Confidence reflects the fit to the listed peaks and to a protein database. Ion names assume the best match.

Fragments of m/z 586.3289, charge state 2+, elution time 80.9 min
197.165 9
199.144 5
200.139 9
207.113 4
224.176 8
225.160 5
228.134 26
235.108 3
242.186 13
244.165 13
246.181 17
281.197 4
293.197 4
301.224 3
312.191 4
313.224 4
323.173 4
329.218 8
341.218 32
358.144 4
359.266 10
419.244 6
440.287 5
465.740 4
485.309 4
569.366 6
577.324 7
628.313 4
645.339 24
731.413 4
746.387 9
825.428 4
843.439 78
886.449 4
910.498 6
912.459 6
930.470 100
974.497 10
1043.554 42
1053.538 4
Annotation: 930.470 -> y8, 843.439 -> y7, 1043.554 -> y9, 645.339 -> y5, 242.186 -> b2, 746.387 -> y6, 329.218 -> b3, 224.176 -> b2-18, 577.324 -> prec-18^2, 912.459 -> y8-18, 419.244 -> y3, 225.160 -> b2-17, 358.144 -> internal-PEM, 825.428 -> y7-18, 628.313 -> y5-17, 465.740 -> y8^2, 323.173 -> y5^2, 312.191 -> b3-17, 301.224 -> a3
Peptide: KLSPTPEMIR
Reliability: 0.99
Mods: none
Formula: C51H90N14O15S
Explained intensity: 65%
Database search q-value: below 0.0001
From protein: P840 reaction center 17 kDa protein (pscD, Q8KEP5)
Location: 59-68
Precursor neutral mass: 1170.643 Da
Order not shown by the fragments: P6-E7, M8-R10

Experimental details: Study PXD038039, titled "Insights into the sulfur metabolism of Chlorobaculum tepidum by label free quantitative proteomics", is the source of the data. The sample under study is from Chlorobaculum tepidum TLS. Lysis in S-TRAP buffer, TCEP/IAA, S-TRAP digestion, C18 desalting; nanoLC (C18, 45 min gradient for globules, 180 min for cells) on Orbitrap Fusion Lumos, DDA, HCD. Digestion enzyme: trypsin. Dissociation method: HCD.